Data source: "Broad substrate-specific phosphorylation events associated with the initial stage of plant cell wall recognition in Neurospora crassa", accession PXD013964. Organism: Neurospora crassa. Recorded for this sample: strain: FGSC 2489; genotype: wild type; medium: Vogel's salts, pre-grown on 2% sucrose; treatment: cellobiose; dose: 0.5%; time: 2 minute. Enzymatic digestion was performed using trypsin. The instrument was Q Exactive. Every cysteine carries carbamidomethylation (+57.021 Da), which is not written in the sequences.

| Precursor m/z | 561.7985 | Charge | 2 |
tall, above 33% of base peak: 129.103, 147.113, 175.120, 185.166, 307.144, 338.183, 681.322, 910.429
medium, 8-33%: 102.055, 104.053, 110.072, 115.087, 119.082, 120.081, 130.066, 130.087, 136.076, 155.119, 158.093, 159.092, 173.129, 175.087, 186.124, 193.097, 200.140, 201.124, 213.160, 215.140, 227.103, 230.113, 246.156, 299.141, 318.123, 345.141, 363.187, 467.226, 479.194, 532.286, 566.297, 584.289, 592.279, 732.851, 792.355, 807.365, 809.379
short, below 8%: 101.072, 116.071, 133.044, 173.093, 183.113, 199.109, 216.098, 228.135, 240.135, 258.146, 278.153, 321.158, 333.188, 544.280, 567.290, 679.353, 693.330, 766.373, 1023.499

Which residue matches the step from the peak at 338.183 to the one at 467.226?
Gap of 129.043 observed, consistent with residue mass 129.043 for glutamate (E).

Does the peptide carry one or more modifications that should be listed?
Negative.

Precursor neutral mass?
1121.582 Da, found by subtracting 1.00728 from the m/z and multiplying the difference by 2.

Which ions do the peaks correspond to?
185.166 → a2
910.429 → y7
175.120 → y1
338.183 → y2
681.322 → y5
566.297 → y4
136.076 → imm(Y)
809.379 → y6
213.160 → b2
158.093 → y1-NH3
467.226 → y3
792.355 → y6-NH3
345.141 → int TQD
102.055 → imm(E)
321.158 → y2-NH3
101.072 → imm(Q)

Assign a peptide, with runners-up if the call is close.
VLTQDVEYR (prob. 0.90)

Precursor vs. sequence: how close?
Error +9.6 ppm vs. calculated m/z 561.7931.

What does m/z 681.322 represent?
The signal at m/z 681.322 is annotated y5: the last 5 residues (DVEYR), charge 1+.

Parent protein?
TBP-associated factor 6 (NCU07757, Q7S1S1), residues 33 to 41.